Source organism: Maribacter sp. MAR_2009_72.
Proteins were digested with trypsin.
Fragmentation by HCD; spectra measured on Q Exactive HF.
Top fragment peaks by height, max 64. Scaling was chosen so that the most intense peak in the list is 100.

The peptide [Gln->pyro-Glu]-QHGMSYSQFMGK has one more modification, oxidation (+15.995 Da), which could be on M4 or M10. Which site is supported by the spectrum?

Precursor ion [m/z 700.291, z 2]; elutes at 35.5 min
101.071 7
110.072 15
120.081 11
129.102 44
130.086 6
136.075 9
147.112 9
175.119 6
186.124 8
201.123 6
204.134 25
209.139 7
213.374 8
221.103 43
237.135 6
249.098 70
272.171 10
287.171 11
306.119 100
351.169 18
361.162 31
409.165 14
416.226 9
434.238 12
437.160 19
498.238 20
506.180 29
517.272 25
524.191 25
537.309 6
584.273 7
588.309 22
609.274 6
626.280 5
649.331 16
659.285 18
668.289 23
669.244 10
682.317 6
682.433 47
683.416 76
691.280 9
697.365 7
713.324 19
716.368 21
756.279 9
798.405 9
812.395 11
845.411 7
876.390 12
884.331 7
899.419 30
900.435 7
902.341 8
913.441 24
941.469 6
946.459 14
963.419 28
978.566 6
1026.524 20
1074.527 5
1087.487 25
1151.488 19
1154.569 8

The modification is assigned to M10: [Gln->pyro-Glu]-QHGMSYSQFM[Oxidation]GK. A modification at M10 accounts for y4 at 498.238, b5 at 524.191 and y8 at 963.419, whereas one at M4 does not.

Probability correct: 99%
What each peak is: Q immonium = 101.071, H immonium = 110.072, F immonium = 120.081, y1-H2O = 129.102, y1-NH3 = 130.086, Y immonium = 136.075, y1 = 147.112, y2-H2O = 186.124, y2 = 204.134, a2 = 221.103, b2 = 249.098, y3-CH4SO = 287.171, b3 = 306.119, y3 = 351.169, a4 = 409.165, y4-CH4SO = 434.238, b4 = 437.160, y4 = 498.238, b5-H2O = 506.180, b5 = 524.191, y5-NH3 = 609.274, y6-CH4SO = 649.331, precursor-CH4SO++ = 668.289, b6-H2O = 669.244, precursor-H2O++ = 691.280, y6 = 713.324, b7-H2O = 756.279, y7-CH4SO = 812.395, y7 = 876.390, b8-H2O = 884.331, y8-CH4SO = 899.419, b8 = 902.341, y8 = 963.419, y10-CH4SO = 1087.487, y10 = 1151.488
Apparently also in the isolation window: DRPQSITDLQTEQATGSPR/3 at m/z 700.68, with y1 = 175.119, y2 = 272.171, y4 = 416.226, y5 = 517.272, b5 = 584.273, y6 = 588.309, b6 = 697.365, y7 = 716.368, b7 = 798.405, y8 = 845.411, b8 = 913.441, y9 = 946.459, b9 = 1026.524